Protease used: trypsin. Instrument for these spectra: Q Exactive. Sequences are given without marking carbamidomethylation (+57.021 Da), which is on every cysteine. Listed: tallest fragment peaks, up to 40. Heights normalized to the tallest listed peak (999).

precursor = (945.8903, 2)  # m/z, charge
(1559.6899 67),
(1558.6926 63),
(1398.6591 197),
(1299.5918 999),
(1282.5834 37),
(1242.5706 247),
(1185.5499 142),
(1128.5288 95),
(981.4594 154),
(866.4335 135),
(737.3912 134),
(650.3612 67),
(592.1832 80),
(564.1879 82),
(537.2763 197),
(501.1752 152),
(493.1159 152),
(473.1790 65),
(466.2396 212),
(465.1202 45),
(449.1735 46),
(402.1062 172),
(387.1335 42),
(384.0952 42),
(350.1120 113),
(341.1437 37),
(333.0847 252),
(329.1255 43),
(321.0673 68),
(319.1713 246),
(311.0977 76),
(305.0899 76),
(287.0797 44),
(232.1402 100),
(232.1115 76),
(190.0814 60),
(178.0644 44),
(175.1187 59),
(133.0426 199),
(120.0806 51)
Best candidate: N(deam)GCCVGGGFDESLAFSGR, 0.98
Formula: C77H115N23O29S2
Theoretical neutral mass: 1889.7672 Da
Matched intensity: 80%
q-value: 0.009
Order taken from the database: N1-C3
Interpreted peaks:
175.1187	y1
232.1402	y2
319.1713	y3
466.2396	y4
537.2763	y5
650.3612	y6
737.3912	y7
866.4335	y8
981.4594	y9
1128.5288	y10
1185.5499	y11
1242.5706	y12
1299.5918	y13
1398.6591	y14
1558.6926	y15
333.0847	b3
493.1159	b4
592.1832	b5
305.0899	a3
465.1202	a4
564.1879	a5
321.0673	internal CC
120.0806	imm(F)
133.0426	imm(C(cam))
1559.6899	y15 iso1